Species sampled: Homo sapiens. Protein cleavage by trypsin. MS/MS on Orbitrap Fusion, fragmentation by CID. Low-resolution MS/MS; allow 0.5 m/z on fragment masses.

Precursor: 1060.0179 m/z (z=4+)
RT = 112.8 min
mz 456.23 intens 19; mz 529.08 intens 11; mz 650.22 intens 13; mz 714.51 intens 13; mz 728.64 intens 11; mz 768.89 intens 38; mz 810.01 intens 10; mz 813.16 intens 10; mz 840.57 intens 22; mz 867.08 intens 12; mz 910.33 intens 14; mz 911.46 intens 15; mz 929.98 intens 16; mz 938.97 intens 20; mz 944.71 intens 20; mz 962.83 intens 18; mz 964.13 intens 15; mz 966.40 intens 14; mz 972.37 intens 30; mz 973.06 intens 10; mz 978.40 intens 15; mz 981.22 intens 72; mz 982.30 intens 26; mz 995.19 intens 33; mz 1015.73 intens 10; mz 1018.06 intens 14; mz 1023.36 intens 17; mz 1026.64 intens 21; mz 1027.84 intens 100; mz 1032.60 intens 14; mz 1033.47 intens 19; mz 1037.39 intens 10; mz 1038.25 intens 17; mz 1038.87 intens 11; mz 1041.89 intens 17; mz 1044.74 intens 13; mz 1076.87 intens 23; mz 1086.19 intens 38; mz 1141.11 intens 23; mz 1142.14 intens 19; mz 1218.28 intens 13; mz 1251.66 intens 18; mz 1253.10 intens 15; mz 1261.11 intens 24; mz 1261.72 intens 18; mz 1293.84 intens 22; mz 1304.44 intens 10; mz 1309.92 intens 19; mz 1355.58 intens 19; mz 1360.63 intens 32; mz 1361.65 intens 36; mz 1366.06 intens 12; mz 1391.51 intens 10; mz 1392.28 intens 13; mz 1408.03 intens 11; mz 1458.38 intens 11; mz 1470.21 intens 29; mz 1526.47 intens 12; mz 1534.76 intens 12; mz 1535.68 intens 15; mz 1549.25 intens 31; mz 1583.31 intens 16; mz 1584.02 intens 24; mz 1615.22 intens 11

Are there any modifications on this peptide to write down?
Yes. Present: a TMT 6/10/11-plex tag on the N-terminus and carbamidomethylation on C27.

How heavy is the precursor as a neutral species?
Evaluating 4 × (m/z − 1.00728) gives 4236.042 Da.

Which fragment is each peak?
456.23 (y4); 529.08 (b3); 650.22 (b9²⁺); 810.01 (b12²⁺ or y14²⁺); 813.16 (y7); 910.33 (b6-NH3); 981.22 (y9); 982.30 (y9 M+1); 1086.19 (b27³⁺); 1218.28 (b31³⁺); 1253.10 (y23²⁺); 1304.44 (y11); 1309.92 (y24²⁺ or b22²⁺); 1366.06 (b23²⁺); 1391.51 (y25²⁺); 1549.25 (b26²⁺)

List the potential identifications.
(+229.16)-ELGLREENEGVYNGSWGGRGEVITTYC(+57.02)PANNEPIAR [very high, 99%]

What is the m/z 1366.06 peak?
The m/z 1366.06 peak is b23²⁺, meaning the first 23 residues (ELGLREENEGVYNGSWGGRGEVI), charge 2+.